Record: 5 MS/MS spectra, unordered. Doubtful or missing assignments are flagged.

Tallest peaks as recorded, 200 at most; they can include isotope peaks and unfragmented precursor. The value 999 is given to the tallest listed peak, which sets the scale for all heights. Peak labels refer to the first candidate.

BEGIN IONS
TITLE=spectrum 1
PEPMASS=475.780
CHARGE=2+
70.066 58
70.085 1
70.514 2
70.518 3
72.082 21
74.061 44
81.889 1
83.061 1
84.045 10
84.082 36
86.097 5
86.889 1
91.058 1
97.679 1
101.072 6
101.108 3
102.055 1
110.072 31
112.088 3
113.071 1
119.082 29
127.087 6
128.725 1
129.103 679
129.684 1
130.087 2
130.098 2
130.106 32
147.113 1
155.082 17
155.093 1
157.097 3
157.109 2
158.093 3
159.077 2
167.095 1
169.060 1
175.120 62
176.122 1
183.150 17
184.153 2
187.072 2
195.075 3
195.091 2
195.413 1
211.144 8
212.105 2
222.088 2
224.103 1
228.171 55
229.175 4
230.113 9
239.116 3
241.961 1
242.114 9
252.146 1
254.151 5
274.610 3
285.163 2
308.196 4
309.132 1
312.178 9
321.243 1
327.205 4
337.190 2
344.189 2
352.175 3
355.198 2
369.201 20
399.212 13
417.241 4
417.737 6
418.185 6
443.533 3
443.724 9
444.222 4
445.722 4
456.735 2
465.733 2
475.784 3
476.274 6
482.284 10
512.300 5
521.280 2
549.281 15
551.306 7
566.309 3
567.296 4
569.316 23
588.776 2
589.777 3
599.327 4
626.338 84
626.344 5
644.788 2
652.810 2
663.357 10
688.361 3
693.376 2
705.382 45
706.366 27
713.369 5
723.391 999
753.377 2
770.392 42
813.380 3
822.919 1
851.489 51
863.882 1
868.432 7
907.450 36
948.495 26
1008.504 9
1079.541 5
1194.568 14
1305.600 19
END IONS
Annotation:
* 70.066 = P immonium
* 72.082 = V immonium
* 84.082 = K-NH3 immonium
* 86.097 = L/I immonium
* 101.108 = K immonium
* 110.072 = H immonium
* 112.088 = R-NH3 immonium
* 127.087 = int. PG-CO
* 155.082 = int. PG
* 157.109 = y1-H2O
* 158.093 = y1-NH3
* 167.095 = int. GH-CO
* 175.120 = y1
* 176.122 = y1 M+1
* 195.091 = int. GH
* 211.144 = b2-NH3
* 224.103 = int. PGS-H2O
* 228.171 = b2
* 229.175 = b2 M+1
* 242.114 = int. PGS
* 285.163 = y5++
* 308.196 = b3-NH3
* 312.178 = y2
* 352.175 = y3-NH3
* 355.198 = int. PGSL
* 369.201 = y3
* 417.241 = y8-H2O++
* 417.737 = y8-NH3++
* 475.784 = precursor++
* 482.284 = y4
* 549.281 = int. PGSLGH
* 551.306 = y5-H2O
* 569.316 = y5
* 626.338 = y6
* 705.382 = y7-H2O
* 706.366 = y7-NH3
* 723.391 = y7
* 851.489 = y8
Peptide call: VKPGSLGHR
Probability correct: 0.98
Not ruled out: none
Monoisotopic mass: 949.5457 Da
Bond coverage: 8 of 8
Precursor neutral mass: 949.545 Da

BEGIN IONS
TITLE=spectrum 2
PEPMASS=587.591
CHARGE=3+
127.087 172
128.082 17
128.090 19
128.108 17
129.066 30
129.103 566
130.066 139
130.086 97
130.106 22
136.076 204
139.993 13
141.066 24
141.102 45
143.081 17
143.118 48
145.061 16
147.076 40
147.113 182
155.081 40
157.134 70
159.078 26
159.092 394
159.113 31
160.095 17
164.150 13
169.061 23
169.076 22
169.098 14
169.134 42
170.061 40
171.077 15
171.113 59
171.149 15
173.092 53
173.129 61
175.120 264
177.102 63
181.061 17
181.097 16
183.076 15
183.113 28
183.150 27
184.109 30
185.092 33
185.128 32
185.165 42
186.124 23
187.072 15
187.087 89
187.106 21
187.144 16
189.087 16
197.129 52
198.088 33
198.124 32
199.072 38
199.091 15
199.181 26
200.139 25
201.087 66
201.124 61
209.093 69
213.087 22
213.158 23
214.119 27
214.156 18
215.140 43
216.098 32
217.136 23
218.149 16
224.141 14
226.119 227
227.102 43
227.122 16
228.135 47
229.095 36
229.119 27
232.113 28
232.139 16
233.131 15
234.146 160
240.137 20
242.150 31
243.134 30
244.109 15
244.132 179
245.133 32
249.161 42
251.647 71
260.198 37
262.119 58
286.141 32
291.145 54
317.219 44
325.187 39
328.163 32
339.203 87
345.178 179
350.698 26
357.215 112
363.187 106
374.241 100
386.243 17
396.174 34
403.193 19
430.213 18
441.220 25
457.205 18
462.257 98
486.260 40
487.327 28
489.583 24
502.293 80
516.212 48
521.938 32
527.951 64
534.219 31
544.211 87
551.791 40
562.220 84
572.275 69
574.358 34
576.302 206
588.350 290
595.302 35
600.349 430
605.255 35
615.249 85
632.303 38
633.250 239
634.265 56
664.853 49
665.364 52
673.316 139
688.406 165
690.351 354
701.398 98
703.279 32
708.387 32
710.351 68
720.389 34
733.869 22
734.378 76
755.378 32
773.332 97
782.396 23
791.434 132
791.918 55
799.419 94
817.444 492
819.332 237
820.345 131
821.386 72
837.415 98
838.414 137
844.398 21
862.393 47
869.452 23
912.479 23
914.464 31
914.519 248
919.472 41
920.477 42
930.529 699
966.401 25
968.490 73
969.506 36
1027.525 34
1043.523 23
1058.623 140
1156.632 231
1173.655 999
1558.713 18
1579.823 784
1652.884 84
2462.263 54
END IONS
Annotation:
* 141.066 = b2-H2O
* 159.078 = b2
* 159.092 = W immonium
* 160.095 = W immonium M+1
* 175.120 = y1
* 198.088 = b3-H2O
* 216.098 = b3
* 576.302 = y4
* 673.316 = y6-NH3
* 690.351 = y6
* 773.332 = y13++
Peptide call: GTGM(+15.99)C(+57.02)NIHSPGGWNTR
Probability correct: 0.65
Not ruled out: none
Precursor neutral mass: 1759.751 Da

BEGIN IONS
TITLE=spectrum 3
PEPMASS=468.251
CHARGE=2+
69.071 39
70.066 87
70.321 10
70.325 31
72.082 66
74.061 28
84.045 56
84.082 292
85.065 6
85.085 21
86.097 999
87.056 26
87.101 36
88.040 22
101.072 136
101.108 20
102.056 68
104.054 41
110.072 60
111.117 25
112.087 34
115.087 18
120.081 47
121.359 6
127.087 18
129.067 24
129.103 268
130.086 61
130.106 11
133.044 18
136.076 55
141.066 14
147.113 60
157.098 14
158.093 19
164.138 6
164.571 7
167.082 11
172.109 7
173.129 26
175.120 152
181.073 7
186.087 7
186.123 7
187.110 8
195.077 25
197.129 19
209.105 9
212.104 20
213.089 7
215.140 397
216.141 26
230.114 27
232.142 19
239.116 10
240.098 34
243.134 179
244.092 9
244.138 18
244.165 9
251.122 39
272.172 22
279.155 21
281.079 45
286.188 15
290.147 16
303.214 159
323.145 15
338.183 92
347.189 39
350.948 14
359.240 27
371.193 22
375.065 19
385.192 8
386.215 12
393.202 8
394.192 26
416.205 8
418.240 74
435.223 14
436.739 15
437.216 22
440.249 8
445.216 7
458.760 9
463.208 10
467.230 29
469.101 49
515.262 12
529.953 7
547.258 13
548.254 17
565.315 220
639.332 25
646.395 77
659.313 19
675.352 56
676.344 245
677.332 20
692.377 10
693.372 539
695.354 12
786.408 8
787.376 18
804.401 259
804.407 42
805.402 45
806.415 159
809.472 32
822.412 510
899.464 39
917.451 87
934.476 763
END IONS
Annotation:
* 84.045 = E-H2O immonium
* 84.082 = K-NH3 immonium
* 85.085 = K-NH3 immonium M+1
* 86.097 = L/I immonium
* 87.101 = L/I immonium M+1
* 88.040 = D immonium
* 101.072 = Q immonium
* 101.108 = K immonium
* 102.056 = E immonium
* 112.087 = R-NH3 immonium
* 120.081 = F immonium
* 129.103 = y1-H2O
* 130.086 = y1-NH3
* 130.106 = y1-H2O M+1
* 147.113 = y1
* 215.140 = a2
* 216.141 = a2 M+1
* 243.134 = b2
* 244.138 = b2 M+1
* 286.188 = y2-NH3
* 303.214 = y2
* 338.183 = y5-H2O++
* 347.189 = y5++
* 371.193 = b3
* 418.240 = y3
* 547.258 = int. QFDR
* 565.315 = y4
* 675.352 = y5-H2O
* 676.344 = y5-NH3
* 693.372 = y5
* 804.401 = y6-H2O
* 805.402 = y6-H2O M+1
* 822.412 = y6
Peptide call: IEQFDRK
Probability correct: 0.95
Not ruled out: none
Monoisotopic mass: 934.4872 Da
Bond coverage: 6 of 6
Precursor neutral mass: 934.487 Da

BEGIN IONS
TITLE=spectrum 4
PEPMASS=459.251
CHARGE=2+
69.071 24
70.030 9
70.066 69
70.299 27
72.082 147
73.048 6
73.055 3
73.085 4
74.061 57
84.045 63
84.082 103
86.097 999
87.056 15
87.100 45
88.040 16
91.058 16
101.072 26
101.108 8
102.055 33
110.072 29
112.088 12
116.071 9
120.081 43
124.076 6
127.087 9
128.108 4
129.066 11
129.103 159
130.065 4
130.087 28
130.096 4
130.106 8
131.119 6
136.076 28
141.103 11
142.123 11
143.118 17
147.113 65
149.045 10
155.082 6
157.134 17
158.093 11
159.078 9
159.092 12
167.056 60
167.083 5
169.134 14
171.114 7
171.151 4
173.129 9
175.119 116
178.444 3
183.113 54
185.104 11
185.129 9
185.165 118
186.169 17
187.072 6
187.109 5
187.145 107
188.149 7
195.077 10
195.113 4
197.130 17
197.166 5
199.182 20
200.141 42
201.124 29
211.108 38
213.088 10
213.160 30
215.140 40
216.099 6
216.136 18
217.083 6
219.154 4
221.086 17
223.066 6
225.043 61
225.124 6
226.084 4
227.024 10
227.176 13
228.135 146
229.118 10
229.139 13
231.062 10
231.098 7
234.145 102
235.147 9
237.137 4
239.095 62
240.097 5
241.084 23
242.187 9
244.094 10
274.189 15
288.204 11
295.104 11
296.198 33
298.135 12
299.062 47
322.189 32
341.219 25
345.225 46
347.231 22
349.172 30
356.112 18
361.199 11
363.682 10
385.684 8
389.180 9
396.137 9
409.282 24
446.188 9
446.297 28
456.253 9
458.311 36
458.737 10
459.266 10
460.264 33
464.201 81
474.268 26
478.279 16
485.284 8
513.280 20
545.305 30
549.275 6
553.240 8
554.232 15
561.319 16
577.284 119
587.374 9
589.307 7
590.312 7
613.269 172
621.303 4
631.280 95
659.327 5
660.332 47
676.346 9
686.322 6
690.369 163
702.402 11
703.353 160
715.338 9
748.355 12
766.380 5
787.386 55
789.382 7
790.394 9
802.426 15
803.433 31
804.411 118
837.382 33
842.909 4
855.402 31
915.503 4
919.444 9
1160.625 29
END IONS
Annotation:
* 84.082 = K-NH3 immonium
* 86.097 = L/I immonium
* 87.056 = N immonium
* 87.100 = L/I immonium M+1
* 88.040 = D immonium
* 101.108 = K immonium
* 129.103 = y1-H2O
* 130.087 = y1-NH3
* 147.113 = y1
* 199.182 = int. LL-CO
* 200.141 = a2
* 201.124 = int. LD-CO
* 211.108 = b2-NH3
* 216.136 = y2-H2O
* 227.176 = int. LL
* 228.135 = b2
* 229.118 = int. LD
* 229.139 = b2 M+1
* 231.062 = int. DD
* 234.145 = y2
* 235.147 = y2 M+1
* 341.219 = b3
* 349.172 = y3
* 446.188 = y4-H2O
* 456.253 = int. NLLD
* 464.201 = y4
* 577.284 = y5
* 690.369 = y6
* 787.386 = y7-NH3
* 804.411 = y7
Peptide call: INLLDDSK
Probability correct: 0.98
Not ruled out: none
Monoisotopic mass: 916.4866 Da
Bond coverage: 7 of 7
Precursor neutral mass: 916.487 Da

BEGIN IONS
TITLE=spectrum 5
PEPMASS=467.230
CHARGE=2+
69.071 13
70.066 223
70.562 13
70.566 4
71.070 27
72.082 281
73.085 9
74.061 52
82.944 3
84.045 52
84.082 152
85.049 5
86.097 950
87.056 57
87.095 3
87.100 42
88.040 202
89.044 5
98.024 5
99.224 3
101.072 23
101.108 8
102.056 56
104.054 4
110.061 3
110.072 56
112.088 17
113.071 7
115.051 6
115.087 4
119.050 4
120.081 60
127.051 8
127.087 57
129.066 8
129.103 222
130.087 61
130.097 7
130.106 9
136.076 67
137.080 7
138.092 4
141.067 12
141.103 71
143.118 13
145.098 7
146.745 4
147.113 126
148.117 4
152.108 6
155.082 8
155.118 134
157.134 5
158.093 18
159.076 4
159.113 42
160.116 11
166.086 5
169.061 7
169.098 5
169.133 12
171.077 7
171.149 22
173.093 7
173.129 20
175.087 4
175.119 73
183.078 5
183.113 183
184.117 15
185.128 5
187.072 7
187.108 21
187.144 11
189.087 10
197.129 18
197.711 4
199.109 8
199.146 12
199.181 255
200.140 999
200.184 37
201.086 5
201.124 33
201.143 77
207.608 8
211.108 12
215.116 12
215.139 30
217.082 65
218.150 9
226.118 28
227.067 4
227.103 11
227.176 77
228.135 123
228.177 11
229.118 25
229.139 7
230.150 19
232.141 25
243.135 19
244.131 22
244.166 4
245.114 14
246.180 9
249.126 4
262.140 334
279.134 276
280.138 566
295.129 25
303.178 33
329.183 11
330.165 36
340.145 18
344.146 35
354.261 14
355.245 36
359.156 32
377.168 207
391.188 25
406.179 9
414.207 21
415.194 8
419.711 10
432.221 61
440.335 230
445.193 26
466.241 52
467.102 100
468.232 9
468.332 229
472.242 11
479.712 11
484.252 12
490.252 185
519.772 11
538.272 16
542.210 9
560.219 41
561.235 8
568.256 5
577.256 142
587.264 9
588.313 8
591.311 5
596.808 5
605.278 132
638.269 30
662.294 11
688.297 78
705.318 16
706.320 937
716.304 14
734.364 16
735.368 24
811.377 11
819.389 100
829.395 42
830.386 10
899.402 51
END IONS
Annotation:
* 74.061 = T immonium
* 84.082 = K-NH3 immonium
* 86.097 = L/I immonium
* 87.056 = a1
* 87.100 = L/I immonium M+1
* 88.040 = D immonium
* 89.044 = D immonium M+1
* 101.108 = K immonium
* 129.103 = y1-H2O
* 130.087 = y1-NH3
* 130.106 = y1-H2O M+1
* 147.113 = y1
* 148.117 = y1 M+1
* 187.144 = int. IT-CO
* 189.087 = int. TD-CO
* 197.129 = int. IT-H2O
* 200.140 = a2
* 201.124 = int. DI-CO
* 211.108 = b2-NH3
* 215.139 = int. IT
* 217.082 = int. TD
* 228.135 = b2
* 229.118 = int. DI
* 229.139 = b2 M+1
* 244.131 = y2-H2O
* 245.114 = y2-NH3
* 262.140 = y2
* 329.183 = b3
* 330.165 = int. ITD
* 344.146 = int. DID
* 359.156 = y3-H2O
* 377.168 = y3
* 445.193 = int. TDID
* 472.242 = y4-H2O
* 490.252 = y4
* 587.264 = y5-H2O
* 605.278 = y5
Peptide call: NITDIDDK
Probability correct: 0.98
Not ruled out: none
Monoisotopic mass: 932.4451 Da
Bond coverage: 6 of 7
Precursor neutral mass: 932.445 Da

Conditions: Sample from Enterobacter cloacae. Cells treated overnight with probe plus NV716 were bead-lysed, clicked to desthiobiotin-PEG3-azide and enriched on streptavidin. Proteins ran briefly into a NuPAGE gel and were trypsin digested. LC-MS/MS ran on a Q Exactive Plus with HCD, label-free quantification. Digestion: trypsin. Analysis was carried out on Q Exactive Plus. The peak lists were processed by MaxQuant, which moves fragments of known charge to their 1+ m/z.